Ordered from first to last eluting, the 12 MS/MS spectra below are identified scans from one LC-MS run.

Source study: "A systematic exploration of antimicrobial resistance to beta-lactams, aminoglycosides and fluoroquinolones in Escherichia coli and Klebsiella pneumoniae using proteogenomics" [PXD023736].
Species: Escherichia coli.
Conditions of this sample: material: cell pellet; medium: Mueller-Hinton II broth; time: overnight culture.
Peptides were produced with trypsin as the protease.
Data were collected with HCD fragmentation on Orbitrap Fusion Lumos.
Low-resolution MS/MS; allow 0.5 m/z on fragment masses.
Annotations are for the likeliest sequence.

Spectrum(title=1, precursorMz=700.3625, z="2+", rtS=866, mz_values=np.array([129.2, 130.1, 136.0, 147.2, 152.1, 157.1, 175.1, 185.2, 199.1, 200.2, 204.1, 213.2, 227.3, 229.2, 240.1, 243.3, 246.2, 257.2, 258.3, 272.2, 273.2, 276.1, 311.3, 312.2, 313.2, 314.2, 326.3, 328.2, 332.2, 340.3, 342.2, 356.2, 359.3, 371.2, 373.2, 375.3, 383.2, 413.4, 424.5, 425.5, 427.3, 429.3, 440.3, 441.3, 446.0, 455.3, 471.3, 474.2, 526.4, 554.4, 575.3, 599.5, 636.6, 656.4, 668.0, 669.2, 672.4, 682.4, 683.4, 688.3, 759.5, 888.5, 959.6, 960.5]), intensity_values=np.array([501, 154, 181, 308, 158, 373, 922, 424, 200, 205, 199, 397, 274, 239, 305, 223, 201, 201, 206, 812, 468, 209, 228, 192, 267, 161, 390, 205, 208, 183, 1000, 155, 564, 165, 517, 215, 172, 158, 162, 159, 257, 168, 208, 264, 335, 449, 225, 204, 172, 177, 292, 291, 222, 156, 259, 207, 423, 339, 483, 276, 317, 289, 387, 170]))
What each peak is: y1 at 147.2; y2 at 204.1; y3 at 332.2; y5 at 575.3; y6 at 688.3; y7 at 759.5; y8 at 888.5; y9 at 959.6; b2 at 185.2; b3 at 313.2; b4 at 441.3; y1-H2O at 129.2; y4-NH3 at 429.3; a2 at 157.1; a4 at 413.4; y9 isotope at 960.5
First choice: LAQQAEALENQGK (very strong, 99%)
Matched intensity: 24%

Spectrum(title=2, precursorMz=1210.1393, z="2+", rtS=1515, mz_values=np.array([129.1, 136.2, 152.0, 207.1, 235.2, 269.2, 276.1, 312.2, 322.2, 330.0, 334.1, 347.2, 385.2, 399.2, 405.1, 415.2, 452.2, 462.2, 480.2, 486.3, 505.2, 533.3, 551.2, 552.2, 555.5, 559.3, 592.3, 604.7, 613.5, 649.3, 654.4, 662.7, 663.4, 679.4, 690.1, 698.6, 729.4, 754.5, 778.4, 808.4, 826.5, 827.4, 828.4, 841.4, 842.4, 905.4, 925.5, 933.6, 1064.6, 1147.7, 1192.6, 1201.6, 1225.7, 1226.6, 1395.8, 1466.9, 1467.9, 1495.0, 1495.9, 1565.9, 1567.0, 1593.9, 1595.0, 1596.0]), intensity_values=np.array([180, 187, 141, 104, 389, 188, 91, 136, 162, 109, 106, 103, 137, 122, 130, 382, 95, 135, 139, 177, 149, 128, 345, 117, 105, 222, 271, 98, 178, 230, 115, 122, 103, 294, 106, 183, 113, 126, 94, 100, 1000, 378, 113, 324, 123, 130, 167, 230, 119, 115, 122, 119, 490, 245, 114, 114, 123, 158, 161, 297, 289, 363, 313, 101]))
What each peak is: y2 at 276.1; y3 at 347.2; y5 at 505.2; y6 at 592.3; y7 at 729.4; y8 at 826.5; y9 at 925.5; b3 at 399.2; b6 at 754.5; b7 at 841.4; b11 at 1225.7; b13 at 1395.8; b13++ at 698.6; b14 at 1495.0; b15 at 1593.9; y8-H2O at 808.4; a1 at 129.1; a15 at 1565.9; a5 or b11++ at 613.5; y8 isotope at 827.4; b7 isotope at 842.4; b11 isotope at 1226.6; b14 isotope at 1495.9; b15 isotope at 1595.0
First choice: RLENQLSPATDVAVVPHSSAAKE (very strong, 99%)
Matched intensity: 47%
Protein match: Lipopolysaccharide assembly protein A (lapA, P0ACV4)

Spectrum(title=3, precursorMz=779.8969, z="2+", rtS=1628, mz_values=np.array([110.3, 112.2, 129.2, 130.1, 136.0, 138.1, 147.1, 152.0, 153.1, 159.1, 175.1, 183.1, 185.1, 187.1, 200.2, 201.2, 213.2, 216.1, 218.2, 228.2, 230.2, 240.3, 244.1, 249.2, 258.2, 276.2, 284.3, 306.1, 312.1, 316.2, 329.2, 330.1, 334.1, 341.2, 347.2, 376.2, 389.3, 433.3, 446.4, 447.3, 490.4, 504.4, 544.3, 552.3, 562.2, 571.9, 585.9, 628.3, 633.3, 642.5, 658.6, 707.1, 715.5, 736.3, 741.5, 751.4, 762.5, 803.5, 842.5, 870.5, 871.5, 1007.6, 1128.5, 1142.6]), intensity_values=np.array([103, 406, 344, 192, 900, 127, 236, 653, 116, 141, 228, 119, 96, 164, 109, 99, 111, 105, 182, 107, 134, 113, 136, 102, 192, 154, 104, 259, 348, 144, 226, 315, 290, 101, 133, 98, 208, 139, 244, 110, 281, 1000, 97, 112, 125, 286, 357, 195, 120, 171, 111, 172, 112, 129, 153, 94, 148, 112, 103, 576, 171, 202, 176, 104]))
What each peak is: y1 at 147.1; y2 at 276.2; y3 at 389.3; y4 at 552.3; b5 at 628.3; b6 at 741.5; b7 at 870.5; b8 at 1007.6; b8++ at 504.4; b9++ at 585.9; y1-H2O at 129.2; y2-H2O at 258.2; a2 at 244.1; a7 at 842.5; a9 at 1142.6; imm Y at 136.0; b7 isotope at 871.5
First choice: DREQVLEHYLEK (very strong, 99%)
Matched intensity: 39%
Protein match: Formate hydrogenlyase regulatory protein HycA (hycA, P0AEV5)

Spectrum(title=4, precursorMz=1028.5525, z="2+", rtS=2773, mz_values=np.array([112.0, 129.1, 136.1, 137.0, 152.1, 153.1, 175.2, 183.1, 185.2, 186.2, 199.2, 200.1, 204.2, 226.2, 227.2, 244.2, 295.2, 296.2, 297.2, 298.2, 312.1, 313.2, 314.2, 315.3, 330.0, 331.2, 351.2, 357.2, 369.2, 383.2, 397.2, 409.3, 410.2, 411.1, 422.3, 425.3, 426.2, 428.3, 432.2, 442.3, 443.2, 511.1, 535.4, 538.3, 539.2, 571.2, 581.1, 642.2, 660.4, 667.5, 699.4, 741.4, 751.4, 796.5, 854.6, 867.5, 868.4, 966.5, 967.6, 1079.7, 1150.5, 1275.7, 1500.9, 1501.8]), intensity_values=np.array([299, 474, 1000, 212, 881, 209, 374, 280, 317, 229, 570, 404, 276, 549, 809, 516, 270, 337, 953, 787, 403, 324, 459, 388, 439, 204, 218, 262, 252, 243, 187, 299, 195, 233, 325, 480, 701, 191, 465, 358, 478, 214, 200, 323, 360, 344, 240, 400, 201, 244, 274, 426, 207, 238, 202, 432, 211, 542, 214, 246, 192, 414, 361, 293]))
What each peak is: y1 at 175.2; y4 at 432.2; y6 at 660.4; b2 at 227.2; b4 at 411.1; a2 at 199.2; a4 at 383.2
First choice: ILALAETNAELEKLDAEGR (strong, 90%)
Matched intensity: 12%
Protein match: Phosphoadenosine 5'-phosphosulfate reductase (cysH, P17854)

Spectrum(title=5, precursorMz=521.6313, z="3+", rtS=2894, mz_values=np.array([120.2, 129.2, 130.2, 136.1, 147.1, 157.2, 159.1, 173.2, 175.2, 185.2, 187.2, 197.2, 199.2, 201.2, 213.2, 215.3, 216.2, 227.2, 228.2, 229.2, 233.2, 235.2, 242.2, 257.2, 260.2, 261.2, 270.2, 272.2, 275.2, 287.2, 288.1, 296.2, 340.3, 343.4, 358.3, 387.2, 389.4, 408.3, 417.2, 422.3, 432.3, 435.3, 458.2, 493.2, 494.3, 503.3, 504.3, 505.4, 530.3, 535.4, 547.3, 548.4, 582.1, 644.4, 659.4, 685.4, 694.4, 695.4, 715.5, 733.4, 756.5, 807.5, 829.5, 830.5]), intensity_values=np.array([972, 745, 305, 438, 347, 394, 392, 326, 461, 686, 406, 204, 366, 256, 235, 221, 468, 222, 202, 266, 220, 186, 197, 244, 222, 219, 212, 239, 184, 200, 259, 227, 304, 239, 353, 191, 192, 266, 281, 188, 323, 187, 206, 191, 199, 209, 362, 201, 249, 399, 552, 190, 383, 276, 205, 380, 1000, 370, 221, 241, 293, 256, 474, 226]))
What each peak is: y1 at 147.1; y2 at 260.2; y4 at 432.3; y5 at 547.3; y6 at 694.4; y7 at 807.5; b5++ at 229.2; b7 at 685.4; b7++ at 343.4; b8 at 756.5; b9++ at 435.3; y2-H2O at 242.2; y5-NH3 at 530.3; imm F at 120.2; y5 isotope at 548.4; y6 isotope at 695.4
First choice: VKATGLDALFDATIK (very strong, 99%)
Matched intensity: 30%
Protein match: Phosphopentomutase (deoB, P0A6K8)

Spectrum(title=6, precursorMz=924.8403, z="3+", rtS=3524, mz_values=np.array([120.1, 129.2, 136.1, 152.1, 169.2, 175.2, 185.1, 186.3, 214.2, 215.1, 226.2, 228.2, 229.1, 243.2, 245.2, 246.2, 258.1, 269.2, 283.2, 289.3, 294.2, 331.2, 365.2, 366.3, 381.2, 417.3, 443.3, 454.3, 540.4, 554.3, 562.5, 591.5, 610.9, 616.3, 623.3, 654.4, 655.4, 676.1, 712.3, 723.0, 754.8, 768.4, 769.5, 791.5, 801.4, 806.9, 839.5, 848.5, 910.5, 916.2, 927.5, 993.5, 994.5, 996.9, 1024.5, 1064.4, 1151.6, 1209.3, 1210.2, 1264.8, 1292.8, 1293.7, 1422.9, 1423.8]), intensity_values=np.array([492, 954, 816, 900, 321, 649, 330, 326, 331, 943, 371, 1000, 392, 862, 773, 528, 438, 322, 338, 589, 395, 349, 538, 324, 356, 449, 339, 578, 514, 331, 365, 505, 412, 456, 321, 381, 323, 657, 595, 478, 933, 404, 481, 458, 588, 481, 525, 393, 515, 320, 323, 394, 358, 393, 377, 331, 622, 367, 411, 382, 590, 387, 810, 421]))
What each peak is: y1 at 175.2; y2 at 246.2; y4 at 454.3; y6 at 654.4; y7 at 768.4; y8 at 839.5; y9 at 910.5; y10 at 1024.5; y14 at 1422.9; y14++ at 712.3; y23++ at 1209.3; b2 at 243.2; b12++ at 676.1; y2-H2O at 228.2; a2 at 215.1; imm F at 120.1; y14 isotope at 1423.8
First choice: ELLPPVALLEKFPATENAANTVAHAR (strong, 90%)
Matched intensity: 32%
Protein match: Phospho-2-dehydro-3-deoxyheptonate aldolase, Phe-sensitive (aroG, P0AB92)

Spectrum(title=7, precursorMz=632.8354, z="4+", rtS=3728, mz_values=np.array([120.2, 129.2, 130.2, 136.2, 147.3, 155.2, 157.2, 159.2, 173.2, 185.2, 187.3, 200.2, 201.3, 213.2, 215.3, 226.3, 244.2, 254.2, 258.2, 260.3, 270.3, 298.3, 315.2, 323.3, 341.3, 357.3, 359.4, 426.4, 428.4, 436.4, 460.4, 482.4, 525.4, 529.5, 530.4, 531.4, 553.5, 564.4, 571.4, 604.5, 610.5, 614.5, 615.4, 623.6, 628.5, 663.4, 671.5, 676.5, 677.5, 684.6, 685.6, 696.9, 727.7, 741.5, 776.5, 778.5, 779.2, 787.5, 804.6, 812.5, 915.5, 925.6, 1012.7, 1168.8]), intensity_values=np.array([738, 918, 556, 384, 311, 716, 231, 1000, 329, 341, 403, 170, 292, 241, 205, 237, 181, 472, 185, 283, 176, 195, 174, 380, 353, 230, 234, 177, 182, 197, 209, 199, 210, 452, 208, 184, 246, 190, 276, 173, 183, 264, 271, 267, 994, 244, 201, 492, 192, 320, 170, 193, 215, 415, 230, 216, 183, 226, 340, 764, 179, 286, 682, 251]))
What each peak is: y1 at 147.3; y2 at 260.3; y3 at 359.4; y5 at 529.5; y6 at 676.5; y7 at 804.6; b2 at 185.2; b4 at 428.4; b6 at 614.5; b8++ at 436.4; y1-H2O at 129.2; y3-H2O at 341.3; y7-NH3 at 787.5; b5-H2O at 525.4; b11-H2O++ at 623.6; b3++ or a2 at 157.2; p-H2O++++ at 628.5; imm F at 120.2; imm Y at 136.2; imm W at 159.2; y5 isotope at 530.4; y6 isotope at 677.5
First choice: LAKDDAEKYQTFWQQFGLVLK (very strong, 99%)
Matched intensity: 43%
Protein match: Chaperone protein HtpG (htpG, P0A6Z5)

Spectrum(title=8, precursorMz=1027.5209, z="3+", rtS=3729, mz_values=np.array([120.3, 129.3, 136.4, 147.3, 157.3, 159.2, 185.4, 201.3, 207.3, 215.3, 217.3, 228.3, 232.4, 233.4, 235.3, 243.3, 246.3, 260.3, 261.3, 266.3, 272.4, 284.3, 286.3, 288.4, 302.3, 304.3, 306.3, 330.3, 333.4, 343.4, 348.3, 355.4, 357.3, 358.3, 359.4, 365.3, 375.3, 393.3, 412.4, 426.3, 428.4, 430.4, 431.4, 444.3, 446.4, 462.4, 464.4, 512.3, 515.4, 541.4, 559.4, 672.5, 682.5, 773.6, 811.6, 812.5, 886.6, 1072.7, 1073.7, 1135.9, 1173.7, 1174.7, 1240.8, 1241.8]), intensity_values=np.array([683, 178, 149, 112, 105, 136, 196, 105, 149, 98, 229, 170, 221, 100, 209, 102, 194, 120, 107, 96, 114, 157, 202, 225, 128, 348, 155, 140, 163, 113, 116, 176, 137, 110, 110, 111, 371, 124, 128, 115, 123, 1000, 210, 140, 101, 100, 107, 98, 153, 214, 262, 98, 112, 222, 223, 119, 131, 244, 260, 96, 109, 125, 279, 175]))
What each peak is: y1 at 147.3; y2 at 246.3; y3 at 333.4; y4 at 430.4; y5 at 559.4; y6 at 672.5; y7 at 773.6; y8 at 886.6; y11 at 1240.8; y20++ at 1135.9; b2 at 235.3; b4 at 393.3; b8 at 811.6; y1-H2O at 129.3; y2-H2O at 228.3; y4-H2O at 412.4; y5-H2O at 541.4; b3-H2O at 304.3; b4-H2O at 375.3; a4 at 365.3; a5 at 512.3; imm F at 120.3; y4 isotope at 431.4; b8 isotope at 812.5; y11 isotope at 1241.8
First choice: FSSAFSALAETLDNQEEPEKLTIEPSVK (strong, 90%)
Matched intensity: 52%

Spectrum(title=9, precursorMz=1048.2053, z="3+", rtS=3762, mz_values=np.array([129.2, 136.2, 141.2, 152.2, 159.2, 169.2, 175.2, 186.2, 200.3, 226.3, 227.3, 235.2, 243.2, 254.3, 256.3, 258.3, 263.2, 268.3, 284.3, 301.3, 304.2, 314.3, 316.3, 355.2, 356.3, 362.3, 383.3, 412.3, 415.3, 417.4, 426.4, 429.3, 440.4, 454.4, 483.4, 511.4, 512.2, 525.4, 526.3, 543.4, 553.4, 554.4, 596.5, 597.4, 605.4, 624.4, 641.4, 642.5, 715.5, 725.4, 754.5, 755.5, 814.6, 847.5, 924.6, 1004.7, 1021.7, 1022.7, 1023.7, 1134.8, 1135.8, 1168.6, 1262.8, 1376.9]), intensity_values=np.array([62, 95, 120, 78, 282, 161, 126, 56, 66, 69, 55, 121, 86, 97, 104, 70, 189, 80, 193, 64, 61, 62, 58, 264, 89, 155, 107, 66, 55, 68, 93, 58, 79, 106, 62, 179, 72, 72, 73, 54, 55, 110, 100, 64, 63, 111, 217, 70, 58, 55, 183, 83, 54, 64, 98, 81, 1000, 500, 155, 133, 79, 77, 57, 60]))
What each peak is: y1 at 175.2; y2 at 304.2; y3 at 417.4; y4 at 554.4; y5 at 641.4; y6 at 754.5; y8 at 924.6; y9 at 1021.7; y10 at 1134.8; y11 at 1262.8; y12 at 1376.9; b2 at 169.2; b3 at 355.2; b4 at 454.4; b5 at 511.4; b5++ at 256.3; b6 at 624.4; b11 at 1168.6; y9-NH3 at 1004.7; a2 at 141.2; a4 at 426.4; a5 at 483.4; imm W at 159.2; b3 isotope at 356.3; y5 isotope at 642.5; y6 isotope at 755.5; y9 isotope at 1022.7; y10 isotope at 1135.8
First choice: APWVGITQDEAVAQNADNQLPGIISHIER (very strong, 99%)
Matched intensity: 61%
Protein match: Transcriptional regulator ModE (modE, P0A9G9)

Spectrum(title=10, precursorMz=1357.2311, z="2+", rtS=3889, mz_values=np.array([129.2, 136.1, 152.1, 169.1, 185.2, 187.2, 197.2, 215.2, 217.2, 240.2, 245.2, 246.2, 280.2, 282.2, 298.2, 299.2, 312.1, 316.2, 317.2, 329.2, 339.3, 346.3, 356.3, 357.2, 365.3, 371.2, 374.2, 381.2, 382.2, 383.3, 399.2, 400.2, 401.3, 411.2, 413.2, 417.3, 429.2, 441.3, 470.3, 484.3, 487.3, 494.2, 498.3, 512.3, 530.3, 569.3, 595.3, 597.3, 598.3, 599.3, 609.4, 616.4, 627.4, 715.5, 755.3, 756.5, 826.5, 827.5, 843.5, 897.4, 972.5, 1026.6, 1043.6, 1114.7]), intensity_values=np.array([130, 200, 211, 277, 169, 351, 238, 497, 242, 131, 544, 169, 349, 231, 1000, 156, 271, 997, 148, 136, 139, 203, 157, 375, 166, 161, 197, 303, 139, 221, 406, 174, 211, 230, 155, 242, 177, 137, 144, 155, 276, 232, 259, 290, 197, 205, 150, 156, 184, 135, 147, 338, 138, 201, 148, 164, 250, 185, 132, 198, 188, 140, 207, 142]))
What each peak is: y3 at 374.2; y4 at 487.3; y5 at 616.4; y6 at 715.5; y7 at 843.5; y8 at 972.5; y9 at 1043.6; y10 at 1114.7; b2 at 215.2; b3 at 316.2; b4 at 429.2; b5 at 530.3; b6 at 627.4; y3-H2O at 356.3; y3-NH3 at 357.2; y4-NH3 at 470.3; y5-H2O at 598.3; y7-NH3 at 826.5; y9-NH3 at 1026.6; b2-H2O at 197.2; b3-H2O at 298.2; b4-H2O at 411.2; b5-H2O at 512.3; b6-H2O at 609.4; b7-H2O at 756.5; a2 at 187.2; a4 at 401.3
First choice: LTTLTPFAPALTDEQAAEQVEIQVK (strong, 90%)
Matched intensity: 50%
Protein match: tRNA uridine 5-carboxymethylaminomethyl modification enzyme MnmG (mnmG, Q8XAY0)

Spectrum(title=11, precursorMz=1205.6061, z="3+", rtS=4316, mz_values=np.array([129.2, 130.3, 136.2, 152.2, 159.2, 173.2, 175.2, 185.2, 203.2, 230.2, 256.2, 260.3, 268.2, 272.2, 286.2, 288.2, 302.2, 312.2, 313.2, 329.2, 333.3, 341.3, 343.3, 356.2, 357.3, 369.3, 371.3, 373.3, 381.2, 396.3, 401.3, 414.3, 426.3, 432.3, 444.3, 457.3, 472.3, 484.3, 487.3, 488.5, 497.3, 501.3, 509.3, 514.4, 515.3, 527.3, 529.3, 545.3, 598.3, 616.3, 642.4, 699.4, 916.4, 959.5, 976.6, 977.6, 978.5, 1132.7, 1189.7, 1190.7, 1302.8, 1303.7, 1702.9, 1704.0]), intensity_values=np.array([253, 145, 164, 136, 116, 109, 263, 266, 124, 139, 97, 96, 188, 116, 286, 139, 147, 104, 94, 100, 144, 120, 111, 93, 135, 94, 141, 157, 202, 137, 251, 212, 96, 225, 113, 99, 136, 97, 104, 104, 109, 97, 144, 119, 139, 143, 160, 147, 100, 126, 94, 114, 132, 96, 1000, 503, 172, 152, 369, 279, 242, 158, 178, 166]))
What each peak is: y1 at 175.2; y3 at 333.3; y9 at 976.6; y11 at 1132.7; y12 at 1189.7; y13 at 1302.8; y17 at 1702.9; y18++ at 916.4; b2 at 203.2; y9-NH3 at 959.5; b2-H2O at 185.2; b3-H2O at 286.2; b4-H2O at 357.3; b6-H2O at 545.3; b7-H2O at 616.3; b5-H2O or y4-H2O at 414.3; y4 or b5 at 432.3; imm Y at 136.2; imm W at 159.2; y9 isotope at 977.6; y12 isotope at 1190.7; y13 isotope at 1303.7; y17 isotope at 1704.0
First choice: TTTAGMATWILEQC(cam)GYKPGFVIGGVPGNFEVSAR (strong, 90%)
Matched intensity: 51%

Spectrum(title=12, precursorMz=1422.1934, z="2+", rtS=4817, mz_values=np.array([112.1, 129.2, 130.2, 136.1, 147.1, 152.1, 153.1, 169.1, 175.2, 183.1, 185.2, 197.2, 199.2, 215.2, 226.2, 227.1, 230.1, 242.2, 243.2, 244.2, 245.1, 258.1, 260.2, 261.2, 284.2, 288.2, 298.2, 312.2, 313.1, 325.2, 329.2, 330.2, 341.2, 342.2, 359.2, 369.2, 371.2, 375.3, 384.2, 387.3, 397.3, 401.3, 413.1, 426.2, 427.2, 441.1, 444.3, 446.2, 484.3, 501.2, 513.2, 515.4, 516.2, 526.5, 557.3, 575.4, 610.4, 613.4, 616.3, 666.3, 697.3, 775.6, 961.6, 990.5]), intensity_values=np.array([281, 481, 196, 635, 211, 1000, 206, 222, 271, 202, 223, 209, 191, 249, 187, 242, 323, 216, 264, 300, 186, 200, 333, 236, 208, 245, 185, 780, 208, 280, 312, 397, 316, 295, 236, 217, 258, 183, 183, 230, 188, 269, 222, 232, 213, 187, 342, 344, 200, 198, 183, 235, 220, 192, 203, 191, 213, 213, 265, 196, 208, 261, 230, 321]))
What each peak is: y1 at 147.1; y2 at 260.2; y4 at 446.2; y5 at 575.4; y7 at 775.6; y9 at 961.6; b2 at 230.1; b3 at 329.2; b4 at 444.3; b6 at 616.3; y1-H2O at 129.2; y2-H2O at 242.2; b3-NH3 at 312.2; b4-H2O at 426.2; b7-H2O at 697.3
First choice: NDVDDGVQDIQNDVNQLADSLESVLK (strong, 90%)
Matched intensity: 28%
Protein match: Uncharacterized protein YgaM (ygaM, P0ADQ9)